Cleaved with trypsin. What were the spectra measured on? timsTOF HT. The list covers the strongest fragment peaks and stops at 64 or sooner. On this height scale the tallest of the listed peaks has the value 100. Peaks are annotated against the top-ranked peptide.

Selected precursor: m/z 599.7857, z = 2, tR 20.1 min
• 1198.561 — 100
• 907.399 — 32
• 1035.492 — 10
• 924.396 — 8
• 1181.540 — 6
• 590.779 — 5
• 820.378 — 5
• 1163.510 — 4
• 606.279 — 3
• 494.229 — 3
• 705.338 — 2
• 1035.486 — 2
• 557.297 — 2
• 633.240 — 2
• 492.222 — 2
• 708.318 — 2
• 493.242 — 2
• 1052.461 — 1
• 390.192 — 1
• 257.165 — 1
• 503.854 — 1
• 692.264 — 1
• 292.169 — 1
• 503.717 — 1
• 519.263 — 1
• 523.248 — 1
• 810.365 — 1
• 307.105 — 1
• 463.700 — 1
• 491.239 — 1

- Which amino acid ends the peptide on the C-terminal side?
  Lysine, i.e. K.

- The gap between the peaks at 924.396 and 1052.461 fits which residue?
  Subtraction gives 128.065, which matches the residue mass of glutamine (Q) (128.059).

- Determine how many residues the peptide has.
  The peptide is 10 residues long.

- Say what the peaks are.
  1198.56  parent
907.40  y8
1035.49  y9
924.40  b8
590.78  parent-H2O^2+
820.38  y7
606.28  y5
494.23  b4
705.34  y6
708.32  b6
1052.46  b9
390.19  y3
292.17  b2
491.24  y4

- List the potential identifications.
  YKSDVDTDQK [confident]